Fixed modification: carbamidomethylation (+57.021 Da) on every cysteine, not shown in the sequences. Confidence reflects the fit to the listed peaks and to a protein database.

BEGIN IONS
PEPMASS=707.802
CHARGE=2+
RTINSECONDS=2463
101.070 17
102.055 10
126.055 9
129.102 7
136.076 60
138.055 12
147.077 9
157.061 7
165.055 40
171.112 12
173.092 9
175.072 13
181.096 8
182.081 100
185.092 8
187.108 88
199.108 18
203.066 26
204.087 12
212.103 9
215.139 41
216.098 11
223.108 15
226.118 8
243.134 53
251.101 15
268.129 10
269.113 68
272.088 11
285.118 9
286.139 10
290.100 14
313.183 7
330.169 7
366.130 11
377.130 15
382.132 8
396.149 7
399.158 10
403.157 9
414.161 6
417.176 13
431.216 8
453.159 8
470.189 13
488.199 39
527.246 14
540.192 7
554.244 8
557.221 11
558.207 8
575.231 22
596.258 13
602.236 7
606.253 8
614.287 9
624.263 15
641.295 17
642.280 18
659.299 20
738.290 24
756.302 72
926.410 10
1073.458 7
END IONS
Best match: LESGGTNPTSSDSY (confidence 90%)
Calculated monoisotopic mass: 1413.5896 Da
Intensity explained: 65%
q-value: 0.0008
Protein: Protein phosphatase 1 regulatory subunit 12B (Ppp1r12b, Q8BG95)
Species: Mus musculus
Neutral mass: 1413.589 Da
Ion assignments:
m/z 182.081: y1
m/z 269.113: y2
m/z 558.207: y5
m/z 756.302: y7
m/z 243.134: b2
m/z 330.169: b3
m/z 659.299: b7
m/z 251.101: y2-H2O
m/z 366.130: y3-H2O
m/z 453.159: y4-H2O
m/z 540.192: y5-H2O
m/z 738.290: y7-H2O
m/z 527.246: b6-H2O
m/z 641.295: b7-H2O
m/z 215.139: a2
m/z 147.077: internal SS-CO
m/z 157.061: internal SS-H2O
m/z 171.112: internal PT-CO
m/z 175.072: internal SS
m/z 181.096: internal PT-H2O
m/z 199.108: internal PT
m/z 203.066: internal SD
m/z 212.103: internal NP
m/z 216.098: internal TN
m/z 268.129: internal PTS-H2O
m/z 272.088: internal SSD-H2O
m/z 286.139: internal PTS
m/z 290.100: internal SSD
m/z 377.130: internal SSDS
m/z 488.199: internal PTSSD
m/z 575.231: internal PTSSDS
m/z 102.055: imm(E)
m/z 136.076: imm(Y)

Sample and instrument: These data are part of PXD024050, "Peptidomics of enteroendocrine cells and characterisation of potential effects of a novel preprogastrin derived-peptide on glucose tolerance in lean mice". The sample comes from Mus musculus. The peptides were measured without protease digestion. Instrument used: Q Exactive.